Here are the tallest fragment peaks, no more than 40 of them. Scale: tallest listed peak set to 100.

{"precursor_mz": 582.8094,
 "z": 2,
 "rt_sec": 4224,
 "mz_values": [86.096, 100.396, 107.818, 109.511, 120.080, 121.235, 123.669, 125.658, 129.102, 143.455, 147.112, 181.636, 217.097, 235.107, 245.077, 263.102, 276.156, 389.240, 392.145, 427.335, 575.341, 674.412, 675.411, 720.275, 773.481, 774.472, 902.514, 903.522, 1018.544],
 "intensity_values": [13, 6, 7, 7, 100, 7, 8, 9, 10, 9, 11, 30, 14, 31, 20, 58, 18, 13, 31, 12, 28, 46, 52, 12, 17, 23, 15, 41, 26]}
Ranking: {"FDEVVSVIEK": "very high, 99%"}
PTMs: none
Chemical formula: C53H85N11O18
Bond coverage: 7 of 9
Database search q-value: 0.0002
Observed mass: 1163.604 Da
Order not shown by the fragments: F1-D2, S6-V7
Ions assigned: {"y1": 147.112, "y2": 276.156, "y3": 389.240, "y5": 575.341, "y6": 674.412, "y7": 773.481, "y8": 902.514, "b2": 263.102, "b3": 392.145, "y1-H2O": 129.102, "a2": 235.107, "internal-DE": 245.077, "imm(L/I)": 86.096, "imm(F)": 120.080}

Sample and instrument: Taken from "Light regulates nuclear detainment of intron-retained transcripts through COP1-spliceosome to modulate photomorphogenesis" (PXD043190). The sample originates from Arabidopsis thaliana. Recorded for this sample: genotype: DCS2 overexpression (YFP tag); treatment: immunoprecipitation bait DCS2 (YFP tag). Proteins were subjected to digestion with trypsin. MS instrument: Orbitrap Fusion | fragmentation: HCD.